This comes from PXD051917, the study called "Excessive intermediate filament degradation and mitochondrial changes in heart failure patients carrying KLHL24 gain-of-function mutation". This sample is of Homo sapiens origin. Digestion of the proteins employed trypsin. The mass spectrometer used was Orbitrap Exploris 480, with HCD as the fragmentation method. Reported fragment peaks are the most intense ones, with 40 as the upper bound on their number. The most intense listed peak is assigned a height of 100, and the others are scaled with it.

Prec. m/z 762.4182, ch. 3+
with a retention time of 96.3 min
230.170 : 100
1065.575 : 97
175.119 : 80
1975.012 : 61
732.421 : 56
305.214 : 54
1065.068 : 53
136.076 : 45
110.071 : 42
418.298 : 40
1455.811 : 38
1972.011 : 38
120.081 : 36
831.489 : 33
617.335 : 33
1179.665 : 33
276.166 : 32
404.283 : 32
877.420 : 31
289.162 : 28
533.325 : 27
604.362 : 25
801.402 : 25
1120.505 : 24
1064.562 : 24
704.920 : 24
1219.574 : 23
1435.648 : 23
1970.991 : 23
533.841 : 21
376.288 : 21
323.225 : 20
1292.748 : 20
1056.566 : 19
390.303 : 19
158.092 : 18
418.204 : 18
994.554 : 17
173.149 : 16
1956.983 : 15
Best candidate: (tmtpro)-LK(tmtpro)SEVNEMENNLTR
ID confidence: high
Molecular formula: C84[13C]14H167N23[15N]4O32S; Calculated mass: 2284.2342 Da; Precursor mass error: -0.6 ppm; Explained intensity: 31%; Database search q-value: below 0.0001; Source protein: TGF-beta-activated kinase 1 and MAP3K7-binding protein 2 (TAB2, Q9NYJ8); Taxon: Homo sapiens; Residues whose order the peaks leave open: S3-E4, N6-E7, M8-E9, N10-L12
Assigned peaks: 175.119 -> y1; 305.214 -> tag ion; 418.298 -> b1; 617.335 -> y5; 276.166 -> y2; 877.420 -> y7; 1120.505 -> y9; 704.920 -> b7^2; 1219.574 -> y10; 1435.648 -> y12; 533.841 -> b4^2; 390.303 -> a1; 158.092 -> y1-NH3